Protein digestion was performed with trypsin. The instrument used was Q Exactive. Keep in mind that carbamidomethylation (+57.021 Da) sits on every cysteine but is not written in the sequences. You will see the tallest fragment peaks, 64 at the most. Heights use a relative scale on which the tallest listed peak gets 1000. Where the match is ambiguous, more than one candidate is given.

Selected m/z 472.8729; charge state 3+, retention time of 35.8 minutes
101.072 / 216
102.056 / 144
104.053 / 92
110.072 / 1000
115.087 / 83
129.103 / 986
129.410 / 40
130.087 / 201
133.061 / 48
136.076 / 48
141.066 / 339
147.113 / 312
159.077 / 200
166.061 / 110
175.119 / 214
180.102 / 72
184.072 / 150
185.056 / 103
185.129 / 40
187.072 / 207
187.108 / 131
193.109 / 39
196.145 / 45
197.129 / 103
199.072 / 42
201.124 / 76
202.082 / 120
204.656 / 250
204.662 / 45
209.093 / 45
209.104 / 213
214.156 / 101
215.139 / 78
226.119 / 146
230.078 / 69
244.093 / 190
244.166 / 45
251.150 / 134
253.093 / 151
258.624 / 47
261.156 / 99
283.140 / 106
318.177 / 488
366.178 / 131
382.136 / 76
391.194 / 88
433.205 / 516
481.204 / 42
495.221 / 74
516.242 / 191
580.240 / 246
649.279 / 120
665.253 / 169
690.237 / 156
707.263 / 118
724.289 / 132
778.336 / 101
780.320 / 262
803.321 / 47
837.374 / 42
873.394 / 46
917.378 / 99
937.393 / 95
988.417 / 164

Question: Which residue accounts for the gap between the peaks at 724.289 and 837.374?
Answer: The distance between the peaks is 113.085, which fits the residue mass of leucine or isoleucine (L/I), 113.084.

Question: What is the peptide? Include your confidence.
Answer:
#1 NDLHDELM(ox)DGNK (confident, 99%)

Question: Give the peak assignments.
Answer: 102.056 is E immonium, 104.053 is M immonium, 110.072 is H immonium, 129.103 is y(1)-H2O, 130.087 is y(1)-NH3, 147.113 is y(1), 202.082 is a(2), 230.078 is b(2), 261.156 is y(2), 318.177 is y(3), 366.178 is internal DLH, 382.136 is internal HDE, 433.205 is y(4), 481.204 is internal DLHD, 495.221 is internal LHDE, 516.242 is y(5)-CH4SO, 580.240 is y(5), 707.263 is b(6)-NH3, 724.289 is b(6), 837.374 is b(7), 873.394 is y(8)-CH4SO, 937.393 is y(8)